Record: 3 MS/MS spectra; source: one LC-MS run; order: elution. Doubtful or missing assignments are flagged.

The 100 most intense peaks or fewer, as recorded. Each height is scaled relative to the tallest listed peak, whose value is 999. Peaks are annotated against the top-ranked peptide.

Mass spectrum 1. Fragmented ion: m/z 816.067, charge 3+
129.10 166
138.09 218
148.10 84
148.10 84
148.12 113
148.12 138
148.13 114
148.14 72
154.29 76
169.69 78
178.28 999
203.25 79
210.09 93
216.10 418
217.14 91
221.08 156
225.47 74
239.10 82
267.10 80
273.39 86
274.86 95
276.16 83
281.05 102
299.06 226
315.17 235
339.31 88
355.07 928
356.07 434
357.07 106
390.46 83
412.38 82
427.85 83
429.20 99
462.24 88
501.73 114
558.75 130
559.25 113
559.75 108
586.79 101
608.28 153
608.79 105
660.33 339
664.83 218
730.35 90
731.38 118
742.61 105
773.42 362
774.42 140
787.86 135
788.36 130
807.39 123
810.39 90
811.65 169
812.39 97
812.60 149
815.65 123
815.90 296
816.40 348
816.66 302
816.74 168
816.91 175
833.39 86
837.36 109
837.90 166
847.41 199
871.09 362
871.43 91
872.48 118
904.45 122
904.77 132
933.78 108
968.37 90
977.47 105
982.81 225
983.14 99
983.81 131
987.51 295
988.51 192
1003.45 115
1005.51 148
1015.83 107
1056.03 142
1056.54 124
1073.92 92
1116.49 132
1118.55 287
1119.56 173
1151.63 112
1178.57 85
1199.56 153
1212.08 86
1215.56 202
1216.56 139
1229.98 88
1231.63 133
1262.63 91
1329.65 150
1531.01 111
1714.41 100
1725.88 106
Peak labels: nothing assigned
Call: unknown

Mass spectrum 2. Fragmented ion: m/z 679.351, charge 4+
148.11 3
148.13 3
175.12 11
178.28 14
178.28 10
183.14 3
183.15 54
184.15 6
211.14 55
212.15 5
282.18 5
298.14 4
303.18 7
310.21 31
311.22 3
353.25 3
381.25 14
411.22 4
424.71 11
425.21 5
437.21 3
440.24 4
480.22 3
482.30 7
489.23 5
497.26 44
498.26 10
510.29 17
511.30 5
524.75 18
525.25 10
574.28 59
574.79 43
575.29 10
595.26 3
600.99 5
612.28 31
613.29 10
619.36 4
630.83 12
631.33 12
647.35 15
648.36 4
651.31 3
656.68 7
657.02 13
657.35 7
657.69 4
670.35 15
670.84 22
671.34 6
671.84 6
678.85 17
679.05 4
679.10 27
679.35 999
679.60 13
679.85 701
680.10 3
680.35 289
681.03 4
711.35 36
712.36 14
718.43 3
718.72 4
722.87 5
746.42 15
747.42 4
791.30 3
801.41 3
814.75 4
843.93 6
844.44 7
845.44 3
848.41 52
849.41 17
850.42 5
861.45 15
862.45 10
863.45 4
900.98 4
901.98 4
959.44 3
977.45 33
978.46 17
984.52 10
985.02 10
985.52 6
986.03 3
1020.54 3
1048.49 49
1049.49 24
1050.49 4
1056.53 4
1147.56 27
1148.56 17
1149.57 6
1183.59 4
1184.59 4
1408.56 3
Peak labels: nothing assigned
Call: unassigned

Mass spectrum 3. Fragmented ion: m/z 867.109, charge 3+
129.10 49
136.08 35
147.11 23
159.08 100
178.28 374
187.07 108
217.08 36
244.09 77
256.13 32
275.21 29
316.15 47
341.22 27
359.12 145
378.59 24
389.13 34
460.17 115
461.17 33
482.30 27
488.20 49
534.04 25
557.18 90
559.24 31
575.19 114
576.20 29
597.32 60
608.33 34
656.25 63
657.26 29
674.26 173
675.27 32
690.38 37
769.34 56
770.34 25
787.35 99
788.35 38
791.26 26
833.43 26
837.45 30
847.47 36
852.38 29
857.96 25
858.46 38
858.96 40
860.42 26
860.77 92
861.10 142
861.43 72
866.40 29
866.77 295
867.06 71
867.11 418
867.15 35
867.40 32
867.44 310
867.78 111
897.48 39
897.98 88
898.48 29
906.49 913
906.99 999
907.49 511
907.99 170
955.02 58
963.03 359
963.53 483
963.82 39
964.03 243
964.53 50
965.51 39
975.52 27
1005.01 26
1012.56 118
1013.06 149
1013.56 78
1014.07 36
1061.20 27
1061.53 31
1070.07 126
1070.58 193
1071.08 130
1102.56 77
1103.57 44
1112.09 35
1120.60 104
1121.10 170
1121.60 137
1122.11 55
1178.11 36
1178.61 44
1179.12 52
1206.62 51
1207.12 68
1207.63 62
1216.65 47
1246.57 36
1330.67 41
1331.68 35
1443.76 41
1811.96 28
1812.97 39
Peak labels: nothing assigned
Call: none found

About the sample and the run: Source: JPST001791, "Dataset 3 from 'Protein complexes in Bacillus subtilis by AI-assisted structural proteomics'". Sample organism: Bacillus subtilis subsp. subtilis str. 168. Cells crosslinked in suspension with DSSO, lysed; soluble proteome fractionated by protein SEC into pools; tryptic digestion; crosslinked peptides enriched by SCX and separated by peptide SEC; Orbitrap Fusion Lumos or Q Exactive HF LC-MS/MS. Recorded for this sample: strain: 168; material: cells, soluble proteome; treatment: in-cell crosslinking with DSSO; extract: crosslinked peptides enriched by cation exchange and size exclusion chromatography. Enzyme: trypsin. Tandem mass spectra were obtained on Orbitrap Fusion Lumos.